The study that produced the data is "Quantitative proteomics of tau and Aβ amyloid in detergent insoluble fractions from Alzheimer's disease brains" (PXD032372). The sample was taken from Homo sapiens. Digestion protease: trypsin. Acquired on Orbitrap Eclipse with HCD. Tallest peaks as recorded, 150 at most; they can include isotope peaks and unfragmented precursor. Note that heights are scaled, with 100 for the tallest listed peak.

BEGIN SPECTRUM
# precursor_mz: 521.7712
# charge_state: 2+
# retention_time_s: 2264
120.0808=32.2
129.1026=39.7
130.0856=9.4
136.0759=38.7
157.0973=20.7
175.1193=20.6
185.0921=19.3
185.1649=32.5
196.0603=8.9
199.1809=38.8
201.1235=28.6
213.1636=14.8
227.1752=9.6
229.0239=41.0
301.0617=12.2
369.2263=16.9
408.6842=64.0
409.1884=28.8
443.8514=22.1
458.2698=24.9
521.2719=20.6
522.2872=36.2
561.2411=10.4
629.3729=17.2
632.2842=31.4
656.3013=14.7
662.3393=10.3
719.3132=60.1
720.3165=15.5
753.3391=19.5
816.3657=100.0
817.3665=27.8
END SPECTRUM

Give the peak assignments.
175.1193 is y1 +R | 561.2411 is y4 +C(+57.02)PE | 632.2842 is y5 +A | 719.3132 is y6 +S | 816.3657 is y7 +P | 408.6842 is y7^2 | 227.1752 is b2 +LL | 199.1809 is a2 | 157.0973 is PS-CO internal | 185.0921 is PS internal | 409.1884 is y7^2 M+1 | 720.3165 is y6 M+1 | 817.3665 is y7 M+1

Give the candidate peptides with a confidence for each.
LLPSAC(+57.02)PER - almost certain, 99%

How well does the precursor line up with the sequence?
Since the calculated m/z is 521.7711, the error works out to +0.1 ppm.

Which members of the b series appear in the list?
b2.

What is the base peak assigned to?
The ion y7 accounts for m/z 816.3657: the last 7 residues (PSACPER), charge 1+.